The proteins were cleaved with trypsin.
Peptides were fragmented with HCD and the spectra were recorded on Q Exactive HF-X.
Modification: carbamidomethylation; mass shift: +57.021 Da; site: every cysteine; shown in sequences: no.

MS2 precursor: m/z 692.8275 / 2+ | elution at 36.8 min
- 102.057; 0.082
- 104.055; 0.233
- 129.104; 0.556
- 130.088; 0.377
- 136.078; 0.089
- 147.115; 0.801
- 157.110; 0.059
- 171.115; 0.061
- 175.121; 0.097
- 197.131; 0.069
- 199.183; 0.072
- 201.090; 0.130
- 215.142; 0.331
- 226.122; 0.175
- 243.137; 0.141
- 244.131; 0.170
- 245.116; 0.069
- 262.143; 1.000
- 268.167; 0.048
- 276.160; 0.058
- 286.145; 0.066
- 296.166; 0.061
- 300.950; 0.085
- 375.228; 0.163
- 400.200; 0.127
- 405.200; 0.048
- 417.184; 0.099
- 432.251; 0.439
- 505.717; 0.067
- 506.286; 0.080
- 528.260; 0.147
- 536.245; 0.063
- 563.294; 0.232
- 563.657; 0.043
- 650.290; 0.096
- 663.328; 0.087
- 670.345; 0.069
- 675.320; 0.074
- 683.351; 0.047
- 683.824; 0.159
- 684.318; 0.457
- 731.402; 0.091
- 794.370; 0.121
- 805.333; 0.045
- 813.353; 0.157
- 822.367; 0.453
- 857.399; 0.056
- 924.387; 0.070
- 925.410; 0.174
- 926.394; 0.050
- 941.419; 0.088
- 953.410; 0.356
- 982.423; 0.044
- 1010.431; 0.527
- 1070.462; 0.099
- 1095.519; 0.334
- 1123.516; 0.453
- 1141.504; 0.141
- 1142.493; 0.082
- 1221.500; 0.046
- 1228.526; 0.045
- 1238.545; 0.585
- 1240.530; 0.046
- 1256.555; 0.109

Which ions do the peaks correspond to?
{"147.115": "y1", "262.143": "y2", "375.228": "y3", "432.251": "y4", "563.294": "y5", "857.399": "y7", "400.200": "b3", "528.260": "b4", "822.367": "b6", "953.410": "b7", "1010.431": "b8", "505.717": "b8^2", "1123.516": "b9", "1238.545": "b10", "129.104": "y1-H2O", "130.088": "y1-NH3", "244.131": "y2-H2O", "245.116": "y2-NH3", "805.333": "b6-NH3", "794.370": "a6", "925.410": "a7", "1095.519": "a9", "683.824": "parent-H2O^2", "684.318": "parent-NH3^2", "171.115": "internal GL", "286.145": "internal GLD", "417.184": "internal MGLD", "102.057": "imm. E", "104.055": "imm. M", "136.078": "imm. Y"}

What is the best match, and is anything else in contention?
RNEQYMMGLDK - 90%